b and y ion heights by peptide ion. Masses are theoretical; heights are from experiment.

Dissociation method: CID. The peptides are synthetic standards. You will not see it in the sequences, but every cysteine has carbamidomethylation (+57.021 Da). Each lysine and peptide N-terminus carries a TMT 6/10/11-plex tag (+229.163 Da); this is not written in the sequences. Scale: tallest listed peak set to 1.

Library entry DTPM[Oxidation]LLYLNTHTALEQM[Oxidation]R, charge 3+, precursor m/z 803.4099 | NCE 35
[
450.213: 0.33 "y3"
579.255: 0.33 "y4"
690.333: 0.67 "b4"
692.340: 0.33 "y5"
746.864: 0.33 "y12^2"
763.377: 0.67 "y6"
772.903: 1.00 "b11^2"
823.427: 0.33 "b12^2"
864.424: 1.00 "y7"
915.487: 0.67 "b14^2"
916.501: 1.00 "b6"
980.008: 0.67 "b15^2"
1001.483: 0.67 "y8"
1079.564: 0.33 "b7"
1192.649: 0.33 "b8"
1216.574: 0.33 "y10"
]

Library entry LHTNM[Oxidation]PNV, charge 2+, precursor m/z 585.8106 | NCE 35
[
232.129: 0.02 "y2"
329.182: 0.52 "y3"
343.254: 0.06 "b1"
348.206: 0.06 "b4^2"
421.723: 0.33 "b5^2"
470.250: 0.06 "b6^2"
476.217: 0.10 "y4"
480.313: 0.15 "b2"
527.271: 0.75 "b7^2"
691.308: 0.04 "y6"
695.404: 0.23 "b4"
828.367: 0.04 "y7"
842.439: 1.00 "b5"
]

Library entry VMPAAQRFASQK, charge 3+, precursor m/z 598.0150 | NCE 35
[
188.642: 0.02 "y1^2"
329.239: 0.30 "b1"
331.705: 0.01 "y4^2"
376.276: 0.22 "y1"
460.279: 0.36 "b2"
483.290: 0.04 "y6^2"
492.287: 0.21 "b7^2"
504.334: 0.10 "y2"
547.319: 0.03 "y7^2"
557.332: 0.10 "b3"
565.821: 0.09 "b8^2"
582.838: 0.12 "y8^2"
591.366: 0.17 "y3"
601.339: 0.02 "b9^2"
618.357: 0.03 "y9^2"
628.369: 0.22 "b4"
644.855: 0.06 "b10^2"
662.403: 0.21 "y4"
666.883: 0.93 "y10^2"
699.406: 0.17 "b5"
708.885: 0.16 "b11^2"
732.403: 1.00 "y11^2"
809.472: 0.47 "y5"
827.465: 0.09 "b6"
965.573: 0.02 "y6"
1332.759: 0.01 "y10"
]

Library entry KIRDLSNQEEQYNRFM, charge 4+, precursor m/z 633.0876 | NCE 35
[
297.127: 0.02 "y2"
324.552: 0.06 "b4^3"
365.671: 0.01 "y5^2"
429.700: 0.06 "y6^2"
453.228: 0.05 "y3"
471.957: 0.25 "b8^3"
486.324: 0.08 "b4^2"
494.221: 0.03 "y7^2"
514.972: 0.84 "b9^3"
542.866: 0.05 "b5^2"
557.986: 0.89 "b10^3"
567.271: 0.20 "y4"
586.382: 0.01 "b6^2"
587.428: 0.05 "b1"
600.672: 1.00 "b11^3"
610.613: 0.03 "y14^3"
622.772: 0.04 "y9^2"
643.403: 0.13 "b7^2"
655.026: 0.14 "b12^3"
693.041: 0.11 "b13^3"
707.433: 0.17 "b8^2"
723.309: 0.01 "y11^2"
730.334: 0.29 "y5"
745.075: 0.12 "b14^3"
771.954: 0.28 "b9^2"
779.851: 0.02 "y12^2"
794.097: 0.23 "b15^3"
836.475: 0.22 "b10^2"
837.365: 0.06 "y13^2"
858.393: 0.22 "y6"
900.504: 0.14 "b11^2"
971.640: 0.02 "b4"
971.957: 0.02 "y15^2"
987.435: 0.13 "y7"
1116.478: 0.02 "y8"
1117.108: 0.02 "b14^2"
]

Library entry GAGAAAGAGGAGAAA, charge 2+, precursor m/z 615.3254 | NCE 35
[
474.231: 0.50 "y7"
486.287: 0.25 "b4"
545.268: 0.50 "y8"
557.324: 0.75 "b5"
602.289: 0.50 "y9"
628.362: 0.50 "b6"
673.326: 0.25 "y10"
685.383: 0.25 "b7"
744.363: 0.25 "y11"
756.420: 1.00 "b8"
813.442: 0.25 "b9"
870.463: 0.25 "b10"
941.500: 0.75 "b11"
998.522: 0.25 "b12"
]

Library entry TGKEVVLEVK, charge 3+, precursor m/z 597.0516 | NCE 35
[
359.239: 0.02 "y4^2"
373.252: 0.03 "b3^2"
376.276: 0.31 "y1"
437.774: 0.55 "b4^2"
475.344: 0.39 "y2"
487.308: 0.65 "b5^2"
522.829: 0.20 "y7^2"
536.842: 1.00 "b6^2"
604.387: 0.26 "y3"
657.905: 0.71 "b8^2"
707.440: 0.19 "b9^2"
717.471: 0.42 "y4"
816.539: 0.85 "y5"
874.540: 0.04 "b4"
915.608: 0.09 "y6"
973.608: 0.05 "b5"
1072.677: 0.04 "b6"
1185.761: 0.02 "b7"
1314.803: 0.01 "b8"
]

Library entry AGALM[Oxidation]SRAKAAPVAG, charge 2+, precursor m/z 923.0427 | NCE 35
[
301.207: 0.07 "b1"
343.198: 0.13 "y4"
358.229: 0.04 "b2"
414.235: 0.04 "y5"
429.266: 0.15 "b3"
535.338: 0.07 "y9^2"
542.350: 0.13 "b4"
578.854: 0.01 "y10^2"
652.371: 0.01 "y11^2"
680.910: 0.28 "b9^2"
689.385: 0.04 "b5"
708.913: 0.03 "y12^2"
716.429: 0.31 "b10^2"
744.432: 0.14 "y13^2"
751.948: 1.00 "b11^2"
772.943: 0.06 "y14^2"
776.417: 0.08 "b6"
800.474: 0.23 "b12^2"
842.530: 0.20 "y7"
850.008: 0.72 "b13^2"
885.527: 0.92 "b14^2"
913.567: 0.13 "y8"
932.518: 0.03 "b7"
1003.556: 0.04 "b8"
1069.668: 0.08 "y9"
1156.700: 0.15 "y10"
1303.735: 0.04 "y11"
1360.813: 0.03 "b9"
1416.819: 0.03 "y12"
1431.851: 0.04 "b10"
1487.857: 0.01 "y13"
1502.888: 0.18 "b11"
1544.878: 0.07 "y14"
]

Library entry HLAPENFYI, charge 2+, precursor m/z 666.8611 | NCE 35
[
295.165: 0.04 "y2"
367.229: 0.01 "b1"
446.248: 0.15 "b6^2"
480.313: 0.04 "b2"
519.782: 1.00 "b7^2"
551.350: 0.32 "b3"
601.314: 0.53 "b8^2"
648.403: 0.02 "b4"
777.446: 0.03 "b5"
782.372: 0.18 "y6"
853.409: 0.03 "y7"
891.489: 0.05 "b6"
1038.557: 0.12 "b7"
]

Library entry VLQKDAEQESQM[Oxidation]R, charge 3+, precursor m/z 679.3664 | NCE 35
[
521.837: 1.00 "b5^2"
621.877: 0.25 "b7^2"
750.427: 0.50 "b9^2"
794.346: 0.12 "y6"
854.430: 0.12 "y12^2"
857.972: 0.12 "b11^2"
931.490: 0.12 "b12^2"
994.426: 0.25 "y8"
]

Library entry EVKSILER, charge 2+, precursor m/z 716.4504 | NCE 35
[
304.162: 0.03 "y2"
359.213: 0.24 "b1"
417.246: 0.08 "y3"
451.789: 0.12 "b4^2"
458.281: 0.10 "b2"
487.813: 0.08 "y6^2"
508.331: 0.38 "b5^2"
530.330: 0.08 "y4"
537.348: 0.83 "y7^2"
564.873: 0.40 "b6^2"
617.362: 0.20 "y5"
629.395: 1.00 "b7^2"
815.539: 0.21 "b3"
902.571: 0.16 "b4"
974.620: 0.18 "y6"
1015.655: 0.16 "b5"
1073.688: 0.26 "y7"
1128.739: 0.16 "b6"
1257.782: 0.85 "b7"
]

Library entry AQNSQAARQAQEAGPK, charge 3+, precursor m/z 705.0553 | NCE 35
[
301.207: 0.14 "b1"
376.276: 0.27 "y1"
429.266: 0.19 "b2"
429.748: 0.03 "y6^2"
473.328: 0.43 "y2"
528.791: 0.22 "b8^2"
529.296: 0.19 "y8^2"
530.350: 0.59 "y3"
543.309: 0.16 "b3"
592.820: 0.14 "b9^2"
601.387: 0.84 "y4"
607.346: 0.11 "y9^2"
628.339: 0.19 "b10^2"
630.341: 0.14 "b4"
642.865: 0.08 "y10^2"
678.383: 0.30 "y11^2"
692.368: 0.16 "b11^2"
730.430: 0.24 "y5"
742.413: 0.27 "y12^2"
756.889: 1.00 "b12^2"
758.399: 0.38 "b5"
785.929: 0.30 "y13^2"
792.408: 0.49 "b13^2"
820.919: 0.54 "b14^2"
829.437: 0.22 "b6"
842.950: 0.46 "y14^2"
858.488: 0.14 "y6"
869.445: 0.11 "b15^2"
900.474: 0.27 "b7"
906.979: 0.49 "y15^2"
929.525: 0.16 "y7"
1056.575: 0.03 "b8"
1057.584: 0.11 "y8"
1255.670: 0.03 "b10"
1583.809: 0.05 "b13"
1640.830: 0.03 "b14"
]

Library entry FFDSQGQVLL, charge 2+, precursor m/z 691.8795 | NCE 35
[
245.186: 0.25 "y2"
344.254: 0.08 "y3"
377.239: 0.08 "b1"
524.307: 0.17 "b2"
529.334: 0.08 "y5"
639.334: 0.25 "b3"
657.393: 0.08 "y6"
726.366: 0.08 "b4"
854.425: 0.17 "b5"
1039.505: 0.42 "b7"
1138.573: 1.00 "b8"
]

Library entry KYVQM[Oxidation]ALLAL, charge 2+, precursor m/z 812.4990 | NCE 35
[
562.831: 0.06 "b5^2"
587.428: 0.02 "b1"
598.349: 0.26 "b6^2"
654.891: 0.77 "b7^2"
711.433: 0.77 "b8^2"
746.952: 1.00 "b9^2"
849.560: 0.02 "b3"
977.618: 0.02 "b4"
1195.691: 0.01 "b6"
1308.775: 0.01 "b7"
]